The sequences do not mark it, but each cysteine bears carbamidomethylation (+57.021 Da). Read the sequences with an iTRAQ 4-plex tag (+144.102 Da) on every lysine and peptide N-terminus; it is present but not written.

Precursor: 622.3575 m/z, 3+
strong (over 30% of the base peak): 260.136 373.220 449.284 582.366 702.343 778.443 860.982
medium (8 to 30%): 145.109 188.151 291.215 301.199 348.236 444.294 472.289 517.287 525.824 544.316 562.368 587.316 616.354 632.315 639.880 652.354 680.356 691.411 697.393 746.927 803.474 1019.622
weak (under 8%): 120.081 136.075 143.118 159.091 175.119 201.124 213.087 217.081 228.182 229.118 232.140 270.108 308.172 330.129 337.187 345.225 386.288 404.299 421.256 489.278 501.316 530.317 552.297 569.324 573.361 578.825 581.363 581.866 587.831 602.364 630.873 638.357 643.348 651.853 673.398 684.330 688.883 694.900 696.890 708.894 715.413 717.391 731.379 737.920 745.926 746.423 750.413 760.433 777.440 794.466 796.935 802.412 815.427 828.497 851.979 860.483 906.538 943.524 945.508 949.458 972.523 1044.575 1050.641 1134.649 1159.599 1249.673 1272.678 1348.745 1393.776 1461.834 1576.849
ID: DLVDDLKSELTGK [99%]
Monoisotopic mass: 1864.0519 Da; Mass error: -0.6 ppm; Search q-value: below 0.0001; Species: Mus musculus; Precursor neutral mass: 1864.051 Da
Ion assignments: 291.215 = y1 | 348.236 = y2 | 449.284 = y3 | 562.368 = y4 | 691.411 = y5 | 778.443 = y6 | 1050.641 = y7 | 525.824 = y7^2+ | 582.366 = y8^2+ | 639.880 = y9^2+ | 1393.776 = y10 | 697.393 = y10^2+ | 746.927 = y11^2+ | 803.474 = y12^2+ | 260.136 = b1 | 373.220 = b2 | 472.289 = b3 | 587.316 = b4 | 702.343 = b5 | 815.427 = b6 | 544.316 = b7^2+ | 587.831 = b8^2+ | 652.354 = b9^2+ | 708.894 = b10^2+ | 673.398 = y5-H2O | 760.433 = y6-H2O | 573.361 = y8-H2O^2+ | 630.873 = y9-H2O^2+ | 688.883 = y10-NH3^2+ | 737.920 = y11-H2O^2+ | 794.466 = y12-H2O^2+ | 684.330 = b5-H2O | 578.825 = b8-H2O^2+ | 643.348 = b9-H2O^2+ | 750.413 = b11-H2O^2+ | 232.140 = a1 | 345.225 = a2 | 444.294 = a3 | 616.354 = precursor-H2O^3+ | 201.124 = int. DL-CO | 217.081 = int. SE | 229.118 = int. DL | 330.129 = int. VDD | 386.288 = int. LK | 489.278 = int. KSE | 501.316 = int. DLK | 602.364 = int. LKSE | 145.109 = tag ion

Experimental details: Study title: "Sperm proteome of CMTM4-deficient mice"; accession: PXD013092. Sample from Mus musculus. Sample details: material: sperm; itraq mix: Cmtm4 knockout and wild type. The digestion used trypsin. MS instrument: Q Exactive.